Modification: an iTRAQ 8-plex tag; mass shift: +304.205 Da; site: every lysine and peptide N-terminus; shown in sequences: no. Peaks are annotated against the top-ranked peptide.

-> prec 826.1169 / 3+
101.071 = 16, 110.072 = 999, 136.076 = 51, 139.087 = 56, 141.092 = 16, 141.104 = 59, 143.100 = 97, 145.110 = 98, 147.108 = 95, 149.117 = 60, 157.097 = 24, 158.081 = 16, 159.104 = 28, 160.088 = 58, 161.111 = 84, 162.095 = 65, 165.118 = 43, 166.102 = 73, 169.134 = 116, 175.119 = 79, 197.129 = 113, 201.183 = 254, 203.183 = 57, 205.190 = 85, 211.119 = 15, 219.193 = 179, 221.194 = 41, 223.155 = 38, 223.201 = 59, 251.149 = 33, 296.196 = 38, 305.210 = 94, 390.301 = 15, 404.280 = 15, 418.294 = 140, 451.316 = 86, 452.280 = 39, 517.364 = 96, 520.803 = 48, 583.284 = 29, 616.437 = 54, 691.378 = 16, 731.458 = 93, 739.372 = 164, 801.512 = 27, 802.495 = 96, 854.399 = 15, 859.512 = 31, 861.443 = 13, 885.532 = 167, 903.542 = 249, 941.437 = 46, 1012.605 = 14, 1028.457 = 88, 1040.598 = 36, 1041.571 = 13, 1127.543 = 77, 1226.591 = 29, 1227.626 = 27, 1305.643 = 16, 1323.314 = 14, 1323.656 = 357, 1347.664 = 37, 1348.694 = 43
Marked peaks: 175.119 y1 +R | 583.284 y5 | 739.372 y7 +GV | 854.399 y8 +D | 941.437 y9 +S | 1028.457 y10 +S | 1127.543 y11 +V | 1226.591 y12 +V | 1323.656 y13 +P | 418.294 b1 +L | 517.364 b2 +V | 616.437 b3 +V | 731.458 b4 +D | 802.495 b5 +A | 903.542 b6 +T | 1040.598 b7 +H | 520.803 b7^2 | 1305.643 y13-18 | 885.532 b6-18 | 390.301 a1 | 1012.605 a7 | 157.097 int GV | 169.134 int PV-28 | 197.129 int PV | 223.155 int HL-28 | 251.149 int HL | 296.196 int PVV | 110.072 immonium H | 305.210 cleaved tag
Sequences that fit:
* LVVDATHLPVVSSDGVSFSSR [99%]
Modifications: only the fixed ones; Elemental formula: C102[13C]7H178N29[15N]O35; Precursor mass error: +0.5 ppm; Intensity explained: 63%; Cleavages seen: 16 of 20; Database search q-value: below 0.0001; Observed mass: 2475.329 Da; Order not fixed by the main ion series: G15-V16, S17-S20

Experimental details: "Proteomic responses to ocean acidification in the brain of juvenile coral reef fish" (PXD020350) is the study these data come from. The sample was taken from Acanthochromis polyacanthus. Sample details: material: whole brain; time: juvenile, 5 weeks old; extract: protein, tryptic peptides, SCX fractionated; mixed channels: control and elevated CO2 (short-term, long-term, inter-generational) for sensitive and tolerant parental phenotypes. Proteins were digested with trypsin. Source instrument: Q Exactive HF.